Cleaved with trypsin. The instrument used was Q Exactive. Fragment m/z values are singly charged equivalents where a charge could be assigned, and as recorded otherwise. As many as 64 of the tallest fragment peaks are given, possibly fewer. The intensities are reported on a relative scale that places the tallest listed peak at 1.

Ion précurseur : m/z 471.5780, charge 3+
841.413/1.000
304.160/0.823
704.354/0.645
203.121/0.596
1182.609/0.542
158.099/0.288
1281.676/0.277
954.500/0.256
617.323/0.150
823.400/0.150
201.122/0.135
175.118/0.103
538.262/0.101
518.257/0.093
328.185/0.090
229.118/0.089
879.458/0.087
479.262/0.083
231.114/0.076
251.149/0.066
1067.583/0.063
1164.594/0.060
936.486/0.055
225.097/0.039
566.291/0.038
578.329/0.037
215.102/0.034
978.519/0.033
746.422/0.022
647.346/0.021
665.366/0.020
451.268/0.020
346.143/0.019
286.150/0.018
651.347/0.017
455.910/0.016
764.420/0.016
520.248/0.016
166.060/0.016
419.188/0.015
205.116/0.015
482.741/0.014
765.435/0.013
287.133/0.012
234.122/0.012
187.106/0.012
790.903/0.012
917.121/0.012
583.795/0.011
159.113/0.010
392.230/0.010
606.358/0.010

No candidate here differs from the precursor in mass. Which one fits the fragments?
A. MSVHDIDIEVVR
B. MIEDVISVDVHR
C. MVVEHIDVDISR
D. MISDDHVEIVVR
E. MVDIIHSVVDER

(E)
Matches among the b and y ions: 2 for A, 2 for B, 6 for C, 2 for D and 13 for E.

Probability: 99%
Fragment matches: 159.113 is internal SV-CO, 175.118 is y(1), 187.106 is internal SV, 201.122 is internal DI-CO, 203.121 is a(2), 215.102 is internal VD, 225.097 is internal HS, 229.118 is internal DI, 231.114 is b(2), 251.149 is internal IH, 286.150 is y(2)-H2O, 287.133 is y(2)-NH3, 304.160 is y(2), 328.185 is internal VDI, 346.143 is b(3), 419.188 is y(3), 451.268 is internal IIHS, 479.262 is internal DIIH, 518.257 is y(4), 617.323 is y(5), 704.354 is y(6), 823.400 is y(7)-H2O, 841.413 is y(7), 936.486 is y(8)-H2O, 954.500 is y(8), 1067.583 is y(9), 1164.594 is y(10)-H2O, 1182.609 is y(10), 1281.676 is y(11)